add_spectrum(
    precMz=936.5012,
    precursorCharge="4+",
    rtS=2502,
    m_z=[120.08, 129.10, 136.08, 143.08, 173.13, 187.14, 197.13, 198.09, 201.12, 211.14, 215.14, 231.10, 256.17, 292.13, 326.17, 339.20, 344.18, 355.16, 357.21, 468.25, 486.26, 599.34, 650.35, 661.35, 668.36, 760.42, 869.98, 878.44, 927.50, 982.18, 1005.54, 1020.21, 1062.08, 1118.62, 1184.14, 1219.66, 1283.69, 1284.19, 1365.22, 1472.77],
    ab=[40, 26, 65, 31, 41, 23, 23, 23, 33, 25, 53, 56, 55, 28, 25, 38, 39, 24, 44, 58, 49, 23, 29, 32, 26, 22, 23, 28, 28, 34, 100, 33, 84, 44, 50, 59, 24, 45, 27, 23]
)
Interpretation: AALTELSLGSAYQAMILGVDSKNIFNFKVSQEGLK (prob. 0.99)
Mods: none; Source protein: Apolipoprotein B-100 (APOB, P04114); Position in protein: 1703-1737; Protein's organism: Homo sapiens; Observed mass: 3741.976 Da; Order taken from the database: S7-L8, G9-A11, G18-V19, S21-K28, S30-K35
Fragment assignments:
m/z 661.35: y6
m/z 760.42: y7
m/z 869.98: y15²⁺
m/z 927.50: y16²⁺
m/z 1005.54: y18²⁺
m/z 1062.08: y19²⁺
m/z 1118.62: y20²⁺
m/z 1184.14: y21²⁺
m/z 1219.66: y22²⁺
m/z 1283.69: y23²⁺
m/z 1365.22: y24²⁺
m/z 1472.77: y27²⁺
m/z 982.18: y27³⁺
m/z 143.08: b2
m/z 256.17: b3
m/z 357.21: b4
m/z 486.26: b5
m/z 599.34: b6
m/z 129.10: y1-H2O
m/z 339.20: b4-H2O
m/z 468.25: b5-H2O
m/z 668.36: b7-H2O
m/z 173.13: internal LS-CO
m/z 187.14: internal LT-CO
m/z 197.13: internal LT-H2O
m/z 201.12: internal LS
m/z 215.14: internal LT
m/z 231.10: internal TE
m/z 292.13: internal YQ
m/z 326.17: internal LTE-H2O
m/z 344.18: internal LTE
m/z 120.08: imm F
m/z 136.08: imm Y
m/z 1284.19: y23²⁺+i

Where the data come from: The sample was obtained from Homo sapiens. Recorded for this sample: material: blood plasma. Peptides were produced with trypsin as the protease. How were the ions fragmented? By HCD.